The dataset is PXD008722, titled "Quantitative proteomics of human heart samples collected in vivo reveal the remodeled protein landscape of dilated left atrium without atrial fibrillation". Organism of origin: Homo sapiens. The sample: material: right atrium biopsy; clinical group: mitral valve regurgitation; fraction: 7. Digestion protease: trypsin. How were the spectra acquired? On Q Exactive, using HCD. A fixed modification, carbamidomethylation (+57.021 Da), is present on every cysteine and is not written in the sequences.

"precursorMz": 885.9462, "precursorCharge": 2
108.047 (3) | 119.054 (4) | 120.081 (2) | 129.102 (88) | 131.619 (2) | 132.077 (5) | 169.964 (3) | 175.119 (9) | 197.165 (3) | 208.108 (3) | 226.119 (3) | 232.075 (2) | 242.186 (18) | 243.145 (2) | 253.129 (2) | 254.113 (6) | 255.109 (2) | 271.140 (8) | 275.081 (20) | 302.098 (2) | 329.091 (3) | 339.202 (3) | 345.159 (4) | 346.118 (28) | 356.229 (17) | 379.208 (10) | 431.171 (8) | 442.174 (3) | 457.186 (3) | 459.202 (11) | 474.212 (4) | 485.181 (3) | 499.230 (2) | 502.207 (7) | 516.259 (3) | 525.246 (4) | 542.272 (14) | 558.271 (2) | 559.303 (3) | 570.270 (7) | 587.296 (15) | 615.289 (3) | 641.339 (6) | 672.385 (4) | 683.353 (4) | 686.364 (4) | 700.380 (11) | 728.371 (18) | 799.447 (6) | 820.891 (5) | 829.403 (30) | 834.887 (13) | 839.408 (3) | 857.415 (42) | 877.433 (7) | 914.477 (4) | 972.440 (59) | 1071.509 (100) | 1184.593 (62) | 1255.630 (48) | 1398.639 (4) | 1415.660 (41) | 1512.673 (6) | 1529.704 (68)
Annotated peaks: y1+ +R 175.119 | y3+ +GF 379.208 | y4+ +Y 542.272 | y5+ +V 641.339 | y6+ +S 728.371 | y7+ +E 857.415 | y8+ +D 972.440 | y9+ +V 1071.509 | y10+ +I 1184.593 | y11+ +A 1255.630 | y12+ +C 1415.660 | y13+ +N 1529.704 | y14++ +K 829.403 | b2+ +IK 242.186 | b3+ +N 356.229 | b4+ +C 516.259 | b5+ +A 587.296 | b6+ +I 700.380 | b7+ +V 799.447 | b8+ +D 914.477 | y4-NH3+ 525.246 | y7-H2O+ 839.408 | y12-NH3+ 1398.639 | y13-NH3+ 1512.673 | y14-NH3++ 820.891 | b3-NH3+ 339.202 | b4-NH3+ 499.230 | b5-NH3+ 570.270 | b6-NH3+ 683.353 | a5+ 559.303 | a6+ 672.385 | precursor-NH3++ 877.433 | int CA 232.075 | int KN 243.145 | int NC 275.081 | int CAI 345.159 | int NCA 346.118 | int NCAI 459.202 | int KNCA 474.212 | imm. F 120.081
Putative peptide: IKNCAIVDESVYGFR
Conf.: confident
Calculated mass: 1769.8771 Da | Error: +0.4 ppm | Cleavages seen: 13 of 14 | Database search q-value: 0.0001 | Source protein: Titin (TTN, Q8WZ42) | Residues: 2766-2780 | Neutral mass: 1769.878 Da